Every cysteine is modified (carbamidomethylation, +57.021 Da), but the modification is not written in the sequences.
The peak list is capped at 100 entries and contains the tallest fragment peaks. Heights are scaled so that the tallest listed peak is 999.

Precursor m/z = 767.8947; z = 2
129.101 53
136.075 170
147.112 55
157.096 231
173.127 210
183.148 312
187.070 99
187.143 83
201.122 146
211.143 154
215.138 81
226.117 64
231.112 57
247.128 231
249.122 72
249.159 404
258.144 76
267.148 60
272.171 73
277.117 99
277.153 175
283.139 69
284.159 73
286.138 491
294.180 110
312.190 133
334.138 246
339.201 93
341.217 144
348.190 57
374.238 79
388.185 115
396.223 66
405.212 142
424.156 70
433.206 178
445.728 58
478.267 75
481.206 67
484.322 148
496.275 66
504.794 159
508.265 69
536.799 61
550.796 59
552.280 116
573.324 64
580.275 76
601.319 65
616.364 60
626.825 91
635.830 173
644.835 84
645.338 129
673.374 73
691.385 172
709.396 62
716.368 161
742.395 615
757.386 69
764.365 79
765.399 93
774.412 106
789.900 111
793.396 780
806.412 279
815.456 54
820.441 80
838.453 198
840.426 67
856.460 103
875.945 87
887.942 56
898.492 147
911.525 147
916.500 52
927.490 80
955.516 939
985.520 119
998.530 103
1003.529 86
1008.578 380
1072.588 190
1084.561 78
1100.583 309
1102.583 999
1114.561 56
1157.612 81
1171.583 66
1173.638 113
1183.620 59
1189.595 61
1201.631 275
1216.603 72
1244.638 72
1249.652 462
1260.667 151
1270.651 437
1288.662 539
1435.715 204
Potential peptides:
#1 VGEFFGRPPLTSID (0.99)
Mods: none
Elemental formula: C71H107N17O21
Calculated mass: 1533.7827 Da
Error: -5.1 ppm
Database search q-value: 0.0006
Peptide ends: one end was not made by the enzyme
Fragment assignments: 247.128 (y2 +ID); 645.338 (y6); 742.395 (y7 +P); 898.492 (y8 +R); 955.516 (y9 +G); 478.267 (y9^2); 1102.583 (y10 +F); 1249.652 (y11 +F); 1435.715 (y13 +GE); 157.096 (b2 +VG); 286.138 (b3 +E); 433.206 (b4 +F); 580.275 (b5 +F); 793.396 (b7 +GR); 445.728 (b8^2 +P); 1100.583 (b10 +PL); 550.796 (b10^2); 1201.631 (b11 +T); 601.319 (b11^2); 1288.662 (b12 +S); 644.835 (b12^2); 1183.620 (b11-18); 1270.651 (b12-18); 635.830 (b12-18^2); 129.101 (a2); 258.144 (a3); 405.212 (a4); 552.280 (a5); 765.399 (a7); 1072.588 (a10); 1173.638 (a11); 1260.667 (a12); 173.127 (int. SI-28); 183.148 (int. PL-28); 187.070 (int. GE); 187.143 (int. LT-28); 201.122 (int. SI); 211.143 (int. PL); 215.138 (int. LT); 249.122 (int. EF-28); 277.117 (int. EF); 294.180 (int. PLT-18); 312.190 (int. PLT); 334.138 (int. GEF); 481.206 (int. GEFF); 496.275 (int. PPLTS); 508.265 (int. FFGR)

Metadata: Proteins were subjected to digestion with trypsin. The peptide ions were fragmented by HCD; the mass spectrometer was Orbitrap Fusion Lumos.